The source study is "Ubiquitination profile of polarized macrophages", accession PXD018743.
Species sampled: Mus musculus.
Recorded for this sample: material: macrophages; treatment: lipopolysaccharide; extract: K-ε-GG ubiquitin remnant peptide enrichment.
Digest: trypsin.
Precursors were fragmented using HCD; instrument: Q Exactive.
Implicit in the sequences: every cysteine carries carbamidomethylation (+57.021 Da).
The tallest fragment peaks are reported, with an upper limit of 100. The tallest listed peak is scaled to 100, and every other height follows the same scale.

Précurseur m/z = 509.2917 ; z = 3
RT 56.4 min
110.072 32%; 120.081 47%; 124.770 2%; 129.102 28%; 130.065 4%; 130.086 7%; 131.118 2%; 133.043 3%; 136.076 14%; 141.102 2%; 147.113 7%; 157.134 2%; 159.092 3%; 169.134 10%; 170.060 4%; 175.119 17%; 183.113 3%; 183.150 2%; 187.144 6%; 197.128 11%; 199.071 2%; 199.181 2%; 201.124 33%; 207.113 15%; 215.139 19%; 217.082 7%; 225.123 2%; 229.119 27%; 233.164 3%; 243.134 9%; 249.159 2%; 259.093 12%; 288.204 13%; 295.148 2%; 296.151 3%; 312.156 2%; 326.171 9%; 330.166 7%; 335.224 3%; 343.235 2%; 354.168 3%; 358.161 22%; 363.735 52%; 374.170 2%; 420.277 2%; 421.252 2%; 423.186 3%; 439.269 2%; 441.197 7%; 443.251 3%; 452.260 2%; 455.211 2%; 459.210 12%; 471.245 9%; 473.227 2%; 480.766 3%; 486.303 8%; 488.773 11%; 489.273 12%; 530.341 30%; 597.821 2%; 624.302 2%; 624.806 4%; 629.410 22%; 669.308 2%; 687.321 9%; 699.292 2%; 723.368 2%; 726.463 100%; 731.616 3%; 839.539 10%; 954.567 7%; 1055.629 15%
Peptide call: VEEITDLPVK(+114.04)LR
Match confidence: high, 99%
Formula: C67H116N18O22
Mass error: +1.4 ppm
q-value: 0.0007
Observed mass: 1524.853 Da
Residues the ladder does not order: V1-E2
Explained peaks:
internal PV-CO 169.13
y1 175.12
internal IT-CO 187.14
internal PV 197.13
internal TD-H2O 199.07
a2 201.12
internal IT 215.14
internal TD 217.08
internal EI-H2O 225.12
b2 229.12
internal EI 243.13
internal EE 259.09
y2 288.20
internal DLP 326.17
a3 330.17
b3 358.16
y5++ 363.74
y6++ 420.28
internal PVK(+114.04) 439.27
a4 443.25
internal EITD 459.21
b4 471.25
internal EEIT 473.23
y3 530.34
y4 629.41
b6-H2O 669.31
b6 687.32
y5 726.46
y6 839.54
y7 954.57
y8 1055.63